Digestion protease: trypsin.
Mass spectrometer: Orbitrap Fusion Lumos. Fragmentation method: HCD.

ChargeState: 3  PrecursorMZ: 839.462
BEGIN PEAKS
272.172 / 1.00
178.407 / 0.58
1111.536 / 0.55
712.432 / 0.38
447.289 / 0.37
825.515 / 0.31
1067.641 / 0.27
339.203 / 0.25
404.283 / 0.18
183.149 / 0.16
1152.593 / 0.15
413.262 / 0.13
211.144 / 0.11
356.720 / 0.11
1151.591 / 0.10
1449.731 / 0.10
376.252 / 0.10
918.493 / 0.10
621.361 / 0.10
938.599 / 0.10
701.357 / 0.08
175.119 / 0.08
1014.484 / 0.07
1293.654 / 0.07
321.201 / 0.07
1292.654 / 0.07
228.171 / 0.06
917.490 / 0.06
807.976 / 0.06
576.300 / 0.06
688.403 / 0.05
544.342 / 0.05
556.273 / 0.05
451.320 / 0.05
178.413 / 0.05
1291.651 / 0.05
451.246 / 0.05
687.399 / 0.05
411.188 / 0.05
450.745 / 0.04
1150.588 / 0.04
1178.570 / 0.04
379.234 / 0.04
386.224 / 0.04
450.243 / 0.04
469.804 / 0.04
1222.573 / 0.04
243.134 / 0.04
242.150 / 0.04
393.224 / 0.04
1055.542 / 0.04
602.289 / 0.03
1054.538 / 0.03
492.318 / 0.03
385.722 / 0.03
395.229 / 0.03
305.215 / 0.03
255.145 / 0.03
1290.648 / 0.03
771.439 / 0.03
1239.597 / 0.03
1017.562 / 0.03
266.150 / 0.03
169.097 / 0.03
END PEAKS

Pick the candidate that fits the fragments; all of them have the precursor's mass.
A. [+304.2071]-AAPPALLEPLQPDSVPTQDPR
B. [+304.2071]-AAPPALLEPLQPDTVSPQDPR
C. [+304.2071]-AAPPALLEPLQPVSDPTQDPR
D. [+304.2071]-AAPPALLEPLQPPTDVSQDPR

D, peptide [+304.2071]-AAPPALLEPLQPPTDVSQDPR. In terms of matched b and y ions, the counts are 14 for A, 14 for B, 14 for C and 16 for D.

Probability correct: 99%
Fragment annotation: y1 (175.119), y2 (272.172), y5 (602.289), y6 (701.357), y9 (1014.484), y10 (1111.536), y10(2+) (556.273), y11 (1239.597), y13 (1449.731), b1 (376.252), b2 (447.289), b3 (544.342), b5 (712.432), b6 (825.515), b7 (938.599), b8 (1067.641), y2-NH3 (255.145), y11-NH3 (1222.573), internal-AP (169.097), internal-PL-CO (183.149), internal-PL (211.144), internal-LQ (242.150), internal-LE (243.134), internal-APP (266.150), internal-PLQ (339.203), internal-PPAL (379.234), internal-PPTD (411.188), internal-PPALL (492.318), internal-PPALLE (621.361), whole tag (305.215)